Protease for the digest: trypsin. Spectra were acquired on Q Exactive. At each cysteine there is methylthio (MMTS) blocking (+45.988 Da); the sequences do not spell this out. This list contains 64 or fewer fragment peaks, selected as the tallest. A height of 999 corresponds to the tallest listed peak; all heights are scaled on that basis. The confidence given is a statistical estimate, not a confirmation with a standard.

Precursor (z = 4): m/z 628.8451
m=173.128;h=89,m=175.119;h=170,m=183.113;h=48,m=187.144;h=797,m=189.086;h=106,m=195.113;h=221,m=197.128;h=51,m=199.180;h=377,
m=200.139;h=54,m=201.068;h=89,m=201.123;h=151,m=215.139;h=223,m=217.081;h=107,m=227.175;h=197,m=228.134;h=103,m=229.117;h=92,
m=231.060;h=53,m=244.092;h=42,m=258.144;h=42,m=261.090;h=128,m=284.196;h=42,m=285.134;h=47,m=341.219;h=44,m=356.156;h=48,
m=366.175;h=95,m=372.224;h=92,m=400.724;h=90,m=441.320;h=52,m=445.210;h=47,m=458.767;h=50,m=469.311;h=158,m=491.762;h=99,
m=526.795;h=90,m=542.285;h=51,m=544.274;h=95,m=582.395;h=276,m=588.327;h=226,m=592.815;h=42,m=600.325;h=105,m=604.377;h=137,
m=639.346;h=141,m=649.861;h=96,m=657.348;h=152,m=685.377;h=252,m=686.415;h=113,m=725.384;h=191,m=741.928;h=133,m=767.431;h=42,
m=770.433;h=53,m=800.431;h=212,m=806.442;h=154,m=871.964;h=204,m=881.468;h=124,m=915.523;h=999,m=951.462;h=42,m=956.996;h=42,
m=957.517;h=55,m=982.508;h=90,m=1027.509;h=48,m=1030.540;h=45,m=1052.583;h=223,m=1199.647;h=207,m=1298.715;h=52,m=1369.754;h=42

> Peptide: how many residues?
Residues: 24.

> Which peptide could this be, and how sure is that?
LLGSASAGIMEIAVFHPVDTISKR, 0.99

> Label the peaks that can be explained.
IS-CO internal 173.13, y1 175.12, IS-H2O internal 183.11, TI-CO internal 187.14, DT-CO internal 189.09, PV internal 197.13, a2 199.18, IS internal 201.12, TI internal 215.14, DT internal 217.08, b2 227.18, LGS internal 258.14, ME internal 261.09, b3 284.20, FH internal 285.13, MEIA internal 445.21, y9²⁺ 526.80, b7 600.33, y5 604.38, b8-H2O 639.35, y11²⁺ 649.86, b8 657.35, y12²⁺ 685.38, y13²⁺ 741.93, b9 770.43, y23³⁺ 800.43, y14²⁺ 806.44, y15²⁺ 871.96, y8 915.52, y9 1052.58, y10 1199.65, y11 1298.72, y12 1369.75

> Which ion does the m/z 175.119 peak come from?
m/z 175.119, ion y1, the last residue (R), charge 1+.